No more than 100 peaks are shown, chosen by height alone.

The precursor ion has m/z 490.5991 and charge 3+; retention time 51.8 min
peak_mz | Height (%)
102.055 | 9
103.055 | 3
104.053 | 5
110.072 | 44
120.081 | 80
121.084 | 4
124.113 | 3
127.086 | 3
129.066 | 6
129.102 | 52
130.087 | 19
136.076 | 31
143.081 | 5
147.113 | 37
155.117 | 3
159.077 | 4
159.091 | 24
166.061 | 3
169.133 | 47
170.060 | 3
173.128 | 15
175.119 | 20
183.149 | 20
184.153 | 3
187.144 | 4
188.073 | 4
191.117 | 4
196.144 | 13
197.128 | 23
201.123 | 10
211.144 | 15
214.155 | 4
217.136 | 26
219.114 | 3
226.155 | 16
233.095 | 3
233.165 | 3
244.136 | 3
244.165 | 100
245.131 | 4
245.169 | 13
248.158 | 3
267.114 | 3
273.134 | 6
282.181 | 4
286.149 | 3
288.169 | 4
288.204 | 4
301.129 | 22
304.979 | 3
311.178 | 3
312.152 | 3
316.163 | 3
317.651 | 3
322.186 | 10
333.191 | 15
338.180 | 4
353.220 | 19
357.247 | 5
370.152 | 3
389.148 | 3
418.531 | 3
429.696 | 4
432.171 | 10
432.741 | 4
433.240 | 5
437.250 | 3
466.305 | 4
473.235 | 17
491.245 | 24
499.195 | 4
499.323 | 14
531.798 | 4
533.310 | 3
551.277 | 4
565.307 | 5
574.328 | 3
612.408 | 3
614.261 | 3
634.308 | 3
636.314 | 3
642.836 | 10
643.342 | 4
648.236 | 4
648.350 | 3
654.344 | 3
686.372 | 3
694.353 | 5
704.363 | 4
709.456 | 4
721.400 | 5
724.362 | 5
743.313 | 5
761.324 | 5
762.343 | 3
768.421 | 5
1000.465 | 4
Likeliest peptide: LMYHSEPLAAIPK (secure, 99%)
Modified residues: none
Chemical formula: C68H108N16O18S
Theoretical neutral mass: 1468.7748 Da
Precursor error: +0.4 ppm
Intensity explained: 44%
From protein: Uncharacterized protein (DPMN_026635, A0A9D4LRI0)
Species: Dreissena polymorpha
Observed mass: 1468.775 Da
Residues the ladder does not order: L1-M2, S5-E6
Peak annotations:
147.113: y1+
244.165: y2+
357.247: y3+
499.323: y5+
612.408: y6+
709.456: y7+
531.798: y10++
245.131: b2+
273.134: b4++
761.324: b6+
429.696: b7++
129.102: y1-H2O+
130.087: y1-NH3+
226.155: y2-H2O+
743.313: b6-H2O+
217.136: a2+
282.181: internal PLA
353.220: internal PLAA
432.171: internal MYH
466.305: internal PLAAI
102.055: imm E
104.053: imm M
110.072: imm H
136.076: imm Y
245.169: y2+ isotope

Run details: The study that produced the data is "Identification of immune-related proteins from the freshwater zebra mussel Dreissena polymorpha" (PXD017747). This sample is of Dreissena polymorpha origin. Proteins were subjected to digestion with trypsin. The instrument used was Q Exactive HF.